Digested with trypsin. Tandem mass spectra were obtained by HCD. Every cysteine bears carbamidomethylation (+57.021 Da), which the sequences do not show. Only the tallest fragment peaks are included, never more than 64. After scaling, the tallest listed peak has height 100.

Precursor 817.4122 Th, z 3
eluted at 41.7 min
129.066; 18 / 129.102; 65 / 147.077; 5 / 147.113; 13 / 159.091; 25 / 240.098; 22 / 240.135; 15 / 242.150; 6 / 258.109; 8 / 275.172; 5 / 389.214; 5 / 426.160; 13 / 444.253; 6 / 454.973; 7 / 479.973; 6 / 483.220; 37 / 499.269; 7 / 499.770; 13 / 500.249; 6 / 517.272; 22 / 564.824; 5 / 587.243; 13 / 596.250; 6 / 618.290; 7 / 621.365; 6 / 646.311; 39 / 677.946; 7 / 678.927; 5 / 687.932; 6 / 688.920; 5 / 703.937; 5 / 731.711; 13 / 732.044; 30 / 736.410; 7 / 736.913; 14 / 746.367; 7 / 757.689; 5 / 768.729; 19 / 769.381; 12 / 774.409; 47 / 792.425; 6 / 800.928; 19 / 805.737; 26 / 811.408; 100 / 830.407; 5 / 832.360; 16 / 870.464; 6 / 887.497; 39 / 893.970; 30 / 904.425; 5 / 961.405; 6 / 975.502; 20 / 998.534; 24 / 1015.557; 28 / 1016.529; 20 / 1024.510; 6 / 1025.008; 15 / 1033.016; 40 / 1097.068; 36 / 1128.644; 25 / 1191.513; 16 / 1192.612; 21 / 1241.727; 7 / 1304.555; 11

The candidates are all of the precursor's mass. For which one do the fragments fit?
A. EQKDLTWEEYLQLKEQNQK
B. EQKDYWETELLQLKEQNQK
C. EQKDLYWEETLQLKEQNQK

B = EQKDYWETELLQLKEQNQK. The b and y ions that match come to 15 for A, 20 for B and 15 for C.

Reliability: 99%
Fragment ions: y1 = 147.113, y2 = 275.172, y3 = 389.214, y4 = 517.272, y5 = 646.311, y6 = 774.409, y7 = 887.497, y7 2+ = 444.253, y8 = 1015.557, y9 = 1128.644, y9 2+ = 564.824, y10 = 1241.727, y10 2+ = 621.365, y12 2+ = 736.410, y13 2+ = 800.928, y14 2+ = 893.970, y15 2+ = 975.502, y16 2+ = 1033.016, y17 2+ = 1097.068, y17 3+ = 731.711, b2 = 258.109, y1-H2O = 129.102, y4-NH3 = 500.249, y7-NH3 = 870.464, y8-NH3 = 998.534, y8-H2O 2+ = 499.269, y8-NH3 2+ = 499.770, y13-NH3 2+ = 792.425, y16-NH3 2+ = 1024.510, b2-H2O = 240.098, b4-H2O = 483.220, b6-H2O = 832.360, b7-H2O = 961.405, b9-H2O 2+ = 596.250, b13-NH3 2+ = 830.407, prec-H2O 3+ = 811.408, int(LQ) = 242.150, imm W = 159.091, y17 3+ isotope = 732.044